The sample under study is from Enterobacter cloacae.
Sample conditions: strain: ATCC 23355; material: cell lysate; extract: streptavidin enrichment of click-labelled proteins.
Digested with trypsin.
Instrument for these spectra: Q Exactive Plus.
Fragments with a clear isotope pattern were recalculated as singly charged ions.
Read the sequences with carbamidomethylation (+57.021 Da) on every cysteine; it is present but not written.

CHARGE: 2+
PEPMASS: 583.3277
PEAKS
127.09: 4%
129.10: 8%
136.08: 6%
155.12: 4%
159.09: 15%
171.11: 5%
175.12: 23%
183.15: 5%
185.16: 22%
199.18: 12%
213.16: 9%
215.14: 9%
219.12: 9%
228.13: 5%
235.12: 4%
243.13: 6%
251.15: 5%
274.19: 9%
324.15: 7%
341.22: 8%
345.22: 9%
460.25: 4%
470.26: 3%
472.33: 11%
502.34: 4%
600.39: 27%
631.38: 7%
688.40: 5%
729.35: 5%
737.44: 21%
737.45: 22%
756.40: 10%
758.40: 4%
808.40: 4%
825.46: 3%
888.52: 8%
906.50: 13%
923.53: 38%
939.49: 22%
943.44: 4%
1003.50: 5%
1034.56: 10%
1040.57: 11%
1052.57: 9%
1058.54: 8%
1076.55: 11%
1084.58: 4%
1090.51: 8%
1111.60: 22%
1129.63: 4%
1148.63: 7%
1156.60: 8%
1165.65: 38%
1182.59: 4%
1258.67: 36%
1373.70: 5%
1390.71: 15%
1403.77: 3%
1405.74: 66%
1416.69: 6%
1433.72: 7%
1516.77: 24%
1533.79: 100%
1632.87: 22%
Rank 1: LEWHQALLR, near certain
Modifications: none | Chemical formula: C54H84N16O13 | Mass error: +0.4 ppm | Matched intensity: 26% | Backbone bonds with an ion: 6 of 8 | Order not shown by the fragments: A6-L8
What each peak is: 175.12 -> y1; 472.33 -> y4; 600.39 -> y5; 737.44 -> y6; 923.53 -> y7; 1052.57 -> y8; 243.13 -> b2; 906.50 -> y7-NH3; 1034.56 -> y8-H2O; 215.14 -> a2; 1165.65 -> parent; 159.09 -> Imm-W